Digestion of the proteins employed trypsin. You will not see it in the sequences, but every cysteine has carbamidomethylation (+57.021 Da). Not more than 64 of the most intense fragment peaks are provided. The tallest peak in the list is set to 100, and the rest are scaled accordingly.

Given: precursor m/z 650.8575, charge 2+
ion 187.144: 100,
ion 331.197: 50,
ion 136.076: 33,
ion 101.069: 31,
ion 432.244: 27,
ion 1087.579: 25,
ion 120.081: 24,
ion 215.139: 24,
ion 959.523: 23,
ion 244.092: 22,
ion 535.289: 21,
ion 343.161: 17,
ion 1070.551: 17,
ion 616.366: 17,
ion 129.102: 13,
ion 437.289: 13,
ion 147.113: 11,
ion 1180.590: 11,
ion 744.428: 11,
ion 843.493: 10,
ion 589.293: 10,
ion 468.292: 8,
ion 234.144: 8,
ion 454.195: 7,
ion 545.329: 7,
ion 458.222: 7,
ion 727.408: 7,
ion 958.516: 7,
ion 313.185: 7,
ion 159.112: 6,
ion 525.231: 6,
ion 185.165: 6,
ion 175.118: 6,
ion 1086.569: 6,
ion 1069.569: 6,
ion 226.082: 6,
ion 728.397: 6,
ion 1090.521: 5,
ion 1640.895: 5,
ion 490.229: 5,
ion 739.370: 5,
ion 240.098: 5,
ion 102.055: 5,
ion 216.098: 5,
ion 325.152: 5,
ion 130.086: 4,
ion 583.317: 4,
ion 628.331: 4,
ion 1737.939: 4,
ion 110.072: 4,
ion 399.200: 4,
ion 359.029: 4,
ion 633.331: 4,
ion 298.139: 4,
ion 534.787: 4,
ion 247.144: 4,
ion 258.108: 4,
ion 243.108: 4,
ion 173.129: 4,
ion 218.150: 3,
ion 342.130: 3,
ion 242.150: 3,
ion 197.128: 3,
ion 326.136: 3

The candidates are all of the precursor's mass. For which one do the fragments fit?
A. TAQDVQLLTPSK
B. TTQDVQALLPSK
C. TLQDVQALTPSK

The answer is C. Per candidate, the matched b and y ions number 5 for A, 3 for B and 12 for C.

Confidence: very high, 99%
Fragment annotation:
* 129.102 = y1-H2O
* 130.086 = y1-NH3
* 147.113 = y1
* 187.144 = a2
* 197.128 = b2-H2O
* 215.139 = b2
* 216.098 = internal-QD-CO
* 234.144 = y2
* 242.150 = internal-LQ
* 244.092 = internal-QD
* 313.185 = y3-H2O
* 331.197 = y3
* 343.161 = internal-QDV
* 432.244 = y4
* 458.222 = b4
* 534.787 = y10-H2O++
* 545.329 = y5
* 616.366 = y6
* 744.428 = y7
* 843.493 = y8
* 958.516 = y9
* 1086.569 = y10